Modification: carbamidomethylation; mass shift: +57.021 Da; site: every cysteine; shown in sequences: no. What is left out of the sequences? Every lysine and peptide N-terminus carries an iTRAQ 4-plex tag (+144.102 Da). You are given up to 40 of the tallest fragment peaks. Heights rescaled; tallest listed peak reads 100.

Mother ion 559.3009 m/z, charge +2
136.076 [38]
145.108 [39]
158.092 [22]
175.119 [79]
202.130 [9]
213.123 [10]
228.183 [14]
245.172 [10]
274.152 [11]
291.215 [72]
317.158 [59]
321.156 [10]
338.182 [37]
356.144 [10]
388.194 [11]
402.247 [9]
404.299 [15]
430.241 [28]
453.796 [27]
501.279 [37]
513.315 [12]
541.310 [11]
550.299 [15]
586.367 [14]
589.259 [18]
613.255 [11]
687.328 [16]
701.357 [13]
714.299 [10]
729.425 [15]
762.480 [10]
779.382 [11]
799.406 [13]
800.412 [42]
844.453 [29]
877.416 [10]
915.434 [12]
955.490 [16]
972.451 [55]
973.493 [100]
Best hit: EEEGIQLR, moderate; else EEEGLQLR, very low
The I/L forms fit the peaks equally well.
Precursor neutral mass: 1116.587 Da
Assignments under the best match:
y1 175.119
y5 586.367
y7 844.453
b1 274.152
b4 589.259
y1-NH3 158.092
parent-H2O++ 550.299
cleaved tag 145.108

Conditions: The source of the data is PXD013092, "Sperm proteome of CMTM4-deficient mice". Sample origin: Mus musculus. The sample: material: sperm; itraq mix: Cmtm4 knockout and wild type. Peptides were generated by digestion with trypsin. Instrument used: Q Exactive.